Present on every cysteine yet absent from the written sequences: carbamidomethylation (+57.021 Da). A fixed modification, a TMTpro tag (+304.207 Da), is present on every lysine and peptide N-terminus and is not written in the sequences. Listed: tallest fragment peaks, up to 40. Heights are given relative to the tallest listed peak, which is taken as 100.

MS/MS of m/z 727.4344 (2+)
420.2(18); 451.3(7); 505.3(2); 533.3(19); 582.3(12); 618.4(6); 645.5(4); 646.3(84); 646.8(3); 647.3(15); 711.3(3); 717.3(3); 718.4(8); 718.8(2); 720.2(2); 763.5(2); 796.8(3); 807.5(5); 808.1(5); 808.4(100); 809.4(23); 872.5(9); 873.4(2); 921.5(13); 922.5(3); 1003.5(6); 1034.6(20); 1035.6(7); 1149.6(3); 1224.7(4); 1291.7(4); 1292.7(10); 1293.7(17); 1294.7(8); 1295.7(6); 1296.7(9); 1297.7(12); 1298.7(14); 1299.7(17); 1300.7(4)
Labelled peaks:
- y1 +K, 451.3
- y2 +M, 582.3
- y3 +E, 711.3
- y4 +P, 808.4
- y5 +L, 921.5
- y6 +L, 1034.6
- b1 +D, 420.2
- b2 +L, 533.3
- b3 +L, 646.3
- b5 +PE, 872.5
- b6 +M, 1003.5
- a2, 505.3
- a3, 618.4
- precursor-18^2+, 718.4
- y4 iso1, 809.4
- b5 iso1, 873.4
- y5 iso1, 922.5
- y6 iso1, 1035.6
Suggested sequence: DLLPEMK, 0.99
PTMs: only the fixed ones | Error: +2.4 ppm | Share of listed intensity explained: 69% | Cleavages seen: 6 of 6 | Source protein: Ribonuclease T2 (RNASET2, F7ASF6) | Position in protein: 88-94 | Precursor neutral mass: 1452.854 Da | Order not fixed by the main ion series: none

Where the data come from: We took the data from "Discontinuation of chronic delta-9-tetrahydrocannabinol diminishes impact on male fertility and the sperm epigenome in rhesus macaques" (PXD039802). The biological source of the sample is Macaca mulatta. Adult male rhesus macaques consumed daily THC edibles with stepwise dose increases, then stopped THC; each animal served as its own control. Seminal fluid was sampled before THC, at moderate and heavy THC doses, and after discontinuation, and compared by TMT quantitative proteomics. Sample details: run type: fraction series; material: seminal fluid; mixed conditions: pre-THC, moderate THC, heavy THC and post-discontinuation samples plus pooled reference. Protease used: trypsin. Spectra were acquired on Orbitrap Fusion. Low-resolution MS/MS; allow 0.5 m/z on fragment masses.